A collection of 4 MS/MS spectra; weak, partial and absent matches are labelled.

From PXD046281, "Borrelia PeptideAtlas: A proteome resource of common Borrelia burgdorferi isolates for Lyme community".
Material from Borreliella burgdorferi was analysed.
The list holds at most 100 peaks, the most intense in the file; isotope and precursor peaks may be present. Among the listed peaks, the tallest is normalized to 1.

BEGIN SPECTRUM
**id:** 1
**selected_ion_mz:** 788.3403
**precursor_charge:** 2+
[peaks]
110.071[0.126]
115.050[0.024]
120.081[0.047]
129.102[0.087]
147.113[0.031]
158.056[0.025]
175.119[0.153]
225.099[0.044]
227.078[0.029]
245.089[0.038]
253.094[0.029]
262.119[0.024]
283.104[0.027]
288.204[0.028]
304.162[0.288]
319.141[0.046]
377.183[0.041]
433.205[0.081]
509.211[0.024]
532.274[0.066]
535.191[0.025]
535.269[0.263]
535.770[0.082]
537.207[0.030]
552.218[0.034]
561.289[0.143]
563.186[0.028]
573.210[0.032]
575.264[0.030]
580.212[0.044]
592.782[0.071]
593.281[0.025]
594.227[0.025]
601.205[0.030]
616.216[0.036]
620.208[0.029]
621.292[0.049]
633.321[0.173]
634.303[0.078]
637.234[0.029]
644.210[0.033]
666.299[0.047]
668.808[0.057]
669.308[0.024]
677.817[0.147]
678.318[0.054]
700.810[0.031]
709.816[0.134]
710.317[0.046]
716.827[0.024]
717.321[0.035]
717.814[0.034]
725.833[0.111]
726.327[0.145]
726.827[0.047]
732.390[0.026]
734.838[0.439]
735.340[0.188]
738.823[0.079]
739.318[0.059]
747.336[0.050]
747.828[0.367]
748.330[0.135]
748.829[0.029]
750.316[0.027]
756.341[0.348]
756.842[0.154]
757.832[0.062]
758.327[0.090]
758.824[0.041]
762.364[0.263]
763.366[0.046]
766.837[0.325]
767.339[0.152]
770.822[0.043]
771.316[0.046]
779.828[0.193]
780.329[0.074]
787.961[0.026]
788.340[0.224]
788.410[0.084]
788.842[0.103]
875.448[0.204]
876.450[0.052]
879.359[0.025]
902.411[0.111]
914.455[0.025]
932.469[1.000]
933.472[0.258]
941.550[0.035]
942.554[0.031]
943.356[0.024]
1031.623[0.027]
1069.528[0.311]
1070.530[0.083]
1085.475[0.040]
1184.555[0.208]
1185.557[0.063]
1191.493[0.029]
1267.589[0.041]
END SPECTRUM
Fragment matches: imm H (110.071); y1+ (175.119); int. DH-CO (225.099); int. DH (253.094); y2+ (304.162); y3+ (433.205); y4+ (532.274); y9++ (535.269); y9++ 13C (535.770); y10++ (592.782); y10++ 13C (593.281); y5+ (633.321); y11-CH4SO++ (634.303); y11++ (666.299); y12-CH4SO++ (677.817); y12-CH4SO++ 13C (678.318); y12-H2O++ (700.810); y12++ (709.816); y12++ 13C (710.317); b7-CH4SO+ (750.316); p-CH4SO++ (756.341); p-CH4SO++ 13C (756.842); y6+ (762.364); y6+ 13C (763.366); p-NH3++ (779.828); p-NH3++ 13C (780.329); p++ (788.340); p++ 13C (788.842); y7+ (875.448); y7+ 13C (876.450); b8-CH4SO+ (879.359); y8-H2O+ (914.455); y8+ (932.469); y8+ 13C (933.472); b8+ (943.356); y9+ (1069.528); y9+ 13C (1070.530); y10+ (1184.555); y10+ 13C (1185.557); y11-CH4SO+ (1267.589)
Assignment: [Acetyl]-N[Deamidated]SM[Oxidation]DHGLETVEER
How sure: high, 90%
Intensity explained: 58%
Residues the ladder does not order: none

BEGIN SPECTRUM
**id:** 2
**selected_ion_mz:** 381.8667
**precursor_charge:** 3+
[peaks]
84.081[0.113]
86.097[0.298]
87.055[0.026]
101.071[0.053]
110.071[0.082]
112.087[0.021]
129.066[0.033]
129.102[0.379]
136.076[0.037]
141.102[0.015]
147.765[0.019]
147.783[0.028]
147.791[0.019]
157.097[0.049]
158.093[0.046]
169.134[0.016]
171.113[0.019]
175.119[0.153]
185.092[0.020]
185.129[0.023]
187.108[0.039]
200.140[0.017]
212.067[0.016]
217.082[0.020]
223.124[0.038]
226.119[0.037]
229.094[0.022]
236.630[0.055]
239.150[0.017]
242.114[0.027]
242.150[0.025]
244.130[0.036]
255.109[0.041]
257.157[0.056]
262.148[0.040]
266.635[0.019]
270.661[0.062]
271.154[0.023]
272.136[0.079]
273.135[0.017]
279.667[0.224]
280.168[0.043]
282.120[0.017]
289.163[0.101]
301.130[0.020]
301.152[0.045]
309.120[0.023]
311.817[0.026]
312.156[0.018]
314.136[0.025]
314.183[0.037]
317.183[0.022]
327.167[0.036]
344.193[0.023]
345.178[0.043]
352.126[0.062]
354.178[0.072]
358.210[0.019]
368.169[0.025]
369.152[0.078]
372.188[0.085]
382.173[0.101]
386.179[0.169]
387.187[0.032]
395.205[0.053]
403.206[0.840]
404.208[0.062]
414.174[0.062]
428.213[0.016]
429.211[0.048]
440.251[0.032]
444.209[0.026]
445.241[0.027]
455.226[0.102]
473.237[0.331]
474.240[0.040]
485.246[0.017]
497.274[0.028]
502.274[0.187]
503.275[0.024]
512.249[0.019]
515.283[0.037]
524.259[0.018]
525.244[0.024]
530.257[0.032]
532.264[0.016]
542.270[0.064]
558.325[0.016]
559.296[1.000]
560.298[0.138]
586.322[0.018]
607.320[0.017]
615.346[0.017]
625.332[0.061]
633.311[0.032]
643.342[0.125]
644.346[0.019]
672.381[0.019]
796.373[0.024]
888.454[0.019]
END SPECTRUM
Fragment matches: imm K-NH3 (84.081); imm L/I (86.097); imm Q (101.071); imm R-NH3 (112.087); imm Y (136.076); y1-NH3+ (158.093); y1+ (175.119); b4++ (223.124); b5-H2O++ (270.661); b5-NH3++ (271.154); b5++ (279.667); b5++ 13C (280.168); b3-NH3+ (327.167); b3+ (344.193); b7-NH3++ (403.206); b4-NH3+ (428.213); b4+ (445.241); int. LTYM[Oxidation] (525.244); b5+ (558.325)
Assignment: KSQTLTYM[Oxidation]R
How sure: high, 95%
Intensity explained: 30%
Residues the ladder does not order: K1-Q3, T6-M8

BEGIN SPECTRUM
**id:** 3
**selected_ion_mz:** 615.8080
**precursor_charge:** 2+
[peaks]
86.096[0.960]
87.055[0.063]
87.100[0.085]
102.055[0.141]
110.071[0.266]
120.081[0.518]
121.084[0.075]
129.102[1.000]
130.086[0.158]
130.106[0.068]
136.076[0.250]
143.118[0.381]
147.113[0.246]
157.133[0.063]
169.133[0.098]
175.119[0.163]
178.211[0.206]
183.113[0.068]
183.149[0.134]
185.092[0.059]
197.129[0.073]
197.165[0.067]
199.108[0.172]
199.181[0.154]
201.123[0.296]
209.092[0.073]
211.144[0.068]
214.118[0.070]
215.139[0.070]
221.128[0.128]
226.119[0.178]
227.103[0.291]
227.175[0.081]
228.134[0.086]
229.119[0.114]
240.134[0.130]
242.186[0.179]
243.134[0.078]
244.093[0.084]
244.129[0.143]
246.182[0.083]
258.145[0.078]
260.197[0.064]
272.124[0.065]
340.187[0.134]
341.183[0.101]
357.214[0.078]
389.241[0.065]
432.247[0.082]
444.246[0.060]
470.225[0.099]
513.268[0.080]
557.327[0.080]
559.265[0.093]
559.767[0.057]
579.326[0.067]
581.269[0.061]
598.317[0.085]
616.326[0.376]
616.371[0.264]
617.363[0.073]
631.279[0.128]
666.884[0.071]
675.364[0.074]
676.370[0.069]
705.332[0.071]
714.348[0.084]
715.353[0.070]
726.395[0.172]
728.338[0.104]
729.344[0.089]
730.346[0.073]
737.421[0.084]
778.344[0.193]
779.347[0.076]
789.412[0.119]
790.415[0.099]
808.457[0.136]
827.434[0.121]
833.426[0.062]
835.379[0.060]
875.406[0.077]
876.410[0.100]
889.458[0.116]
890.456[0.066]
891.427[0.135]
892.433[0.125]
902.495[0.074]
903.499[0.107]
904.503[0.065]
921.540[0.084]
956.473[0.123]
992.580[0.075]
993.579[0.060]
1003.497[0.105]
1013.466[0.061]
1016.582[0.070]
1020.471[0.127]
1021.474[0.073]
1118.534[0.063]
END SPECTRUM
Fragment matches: imm L/I (86.096); imm L/I 13C (87.100); imm E (102.055); imm F (120.081); imm F 13C (121.084); y1-H2O+ (129.102); y1-NH3+ (130.086); y1-H2O+ 13C (130.106); imm Y (136.076); y1+ (147.113); a2+ (183.149); b2+ (211.144); b3+ (340.187); y9++ (559.265); y9++ 13C (559.767); y5+ (631.279); y6-CH4SO+ (714.348); y6-CH4SO+ 13C (715.353); y6+ (778.344); y6+ 13C (779.347); y7-CH4SO+ (827.434); y7+ (891.427); y7+ 13C (892.433); y8-CH4SO+ (956.473); y8+ (1020.471); y8+ 13C (1021.474)
Assignment: LPEIFYM[Oxidation]SSK
How sure: very high, 99%
Intensity explained: 39%
Residues the ladder does not order: Y6-S9

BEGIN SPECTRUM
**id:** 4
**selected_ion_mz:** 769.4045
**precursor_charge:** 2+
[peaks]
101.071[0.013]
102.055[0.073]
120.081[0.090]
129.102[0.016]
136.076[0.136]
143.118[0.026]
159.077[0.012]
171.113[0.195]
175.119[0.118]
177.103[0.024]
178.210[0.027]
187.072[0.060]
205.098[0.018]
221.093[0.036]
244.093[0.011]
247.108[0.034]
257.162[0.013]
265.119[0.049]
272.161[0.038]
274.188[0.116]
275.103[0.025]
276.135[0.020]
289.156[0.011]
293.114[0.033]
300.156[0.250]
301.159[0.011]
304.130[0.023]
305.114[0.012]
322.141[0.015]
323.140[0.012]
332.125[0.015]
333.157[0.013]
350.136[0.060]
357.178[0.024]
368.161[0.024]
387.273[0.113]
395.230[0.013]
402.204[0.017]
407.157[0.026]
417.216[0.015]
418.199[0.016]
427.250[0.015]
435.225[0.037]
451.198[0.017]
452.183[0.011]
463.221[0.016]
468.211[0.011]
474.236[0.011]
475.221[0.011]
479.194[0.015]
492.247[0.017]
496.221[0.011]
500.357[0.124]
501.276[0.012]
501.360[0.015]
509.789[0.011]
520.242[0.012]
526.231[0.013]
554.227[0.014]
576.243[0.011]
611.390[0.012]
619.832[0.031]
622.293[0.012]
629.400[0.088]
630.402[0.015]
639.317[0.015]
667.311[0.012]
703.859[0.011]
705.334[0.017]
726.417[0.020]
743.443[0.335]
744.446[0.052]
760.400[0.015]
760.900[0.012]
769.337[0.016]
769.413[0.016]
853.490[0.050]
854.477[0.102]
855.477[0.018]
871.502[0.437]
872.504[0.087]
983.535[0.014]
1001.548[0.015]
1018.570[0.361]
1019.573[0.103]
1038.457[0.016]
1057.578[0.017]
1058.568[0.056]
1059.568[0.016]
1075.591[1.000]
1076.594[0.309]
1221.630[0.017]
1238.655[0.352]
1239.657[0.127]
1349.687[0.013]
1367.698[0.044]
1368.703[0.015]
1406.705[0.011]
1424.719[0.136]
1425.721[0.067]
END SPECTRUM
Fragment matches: -
Assignment: no confident match